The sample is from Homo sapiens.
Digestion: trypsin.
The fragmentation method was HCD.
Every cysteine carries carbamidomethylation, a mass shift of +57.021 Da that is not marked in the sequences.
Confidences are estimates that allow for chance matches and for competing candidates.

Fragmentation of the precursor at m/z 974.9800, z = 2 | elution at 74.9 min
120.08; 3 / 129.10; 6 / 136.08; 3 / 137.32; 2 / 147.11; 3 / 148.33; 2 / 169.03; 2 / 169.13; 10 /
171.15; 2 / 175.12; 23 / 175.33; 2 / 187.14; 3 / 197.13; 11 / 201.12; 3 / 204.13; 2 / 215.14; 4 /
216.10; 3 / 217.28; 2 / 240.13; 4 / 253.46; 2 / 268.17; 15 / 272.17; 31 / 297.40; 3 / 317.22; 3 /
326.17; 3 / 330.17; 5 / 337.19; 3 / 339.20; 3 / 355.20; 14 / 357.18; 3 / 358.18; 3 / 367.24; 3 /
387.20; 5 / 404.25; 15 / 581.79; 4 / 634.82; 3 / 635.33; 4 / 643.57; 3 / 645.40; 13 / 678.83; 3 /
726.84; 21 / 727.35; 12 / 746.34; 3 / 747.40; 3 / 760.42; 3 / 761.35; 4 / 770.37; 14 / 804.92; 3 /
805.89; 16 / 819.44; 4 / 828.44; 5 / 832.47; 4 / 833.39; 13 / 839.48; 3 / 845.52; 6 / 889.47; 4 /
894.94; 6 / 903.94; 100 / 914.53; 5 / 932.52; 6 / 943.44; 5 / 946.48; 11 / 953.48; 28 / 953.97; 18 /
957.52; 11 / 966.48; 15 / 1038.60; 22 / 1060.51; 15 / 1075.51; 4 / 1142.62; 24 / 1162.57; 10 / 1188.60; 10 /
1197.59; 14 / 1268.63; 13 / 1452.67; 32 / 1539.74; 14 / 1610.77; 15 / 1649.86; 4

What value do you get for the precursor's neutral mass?
Multiplying (m/z − 1.00728) by 2 gives a neutral mass of 1947.945 Da.

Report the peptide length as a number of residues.
Peptide length = 20 residues.

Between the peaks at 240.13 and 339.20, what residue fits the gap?
Gap: 99.07 | Match: valine (V) | Residue mass: 99.07

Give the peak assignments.
169.13: internal PV-CO; 175.12: y1; 197.13: internal PV; 201.12: internal IS; 240.13: b2; 268.17: internal PVA; 339.20: b3; 355.20: internal PVAS; 387.20: y3; 726.84: y15^2; 746.34: y8; 761.35: y16-H2O^2; 770.37: y16^2; 805.89: y17^2; 833.39: y9; 889.47: b9; 894.94: y19-H2O^2; 903.94: y19^2; 966.48: precursor-NH3^2; 1060.51: y11; 1452.67: y15; 1539.74: y16; 1610.77: y17

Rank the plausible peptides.
(carb)-VPVASPSAHNISSSGGAPDR - probable

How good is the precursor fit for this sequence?
Taking 974.9772 as the calculated m/z, the error equals +2.9 ppm.

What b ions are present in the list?
b2, b3 and b9.

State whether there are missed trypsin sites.
No, none.

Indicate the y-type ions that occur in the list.
y1, y3, y8, y9, y11, y15, y16, y17 and y19.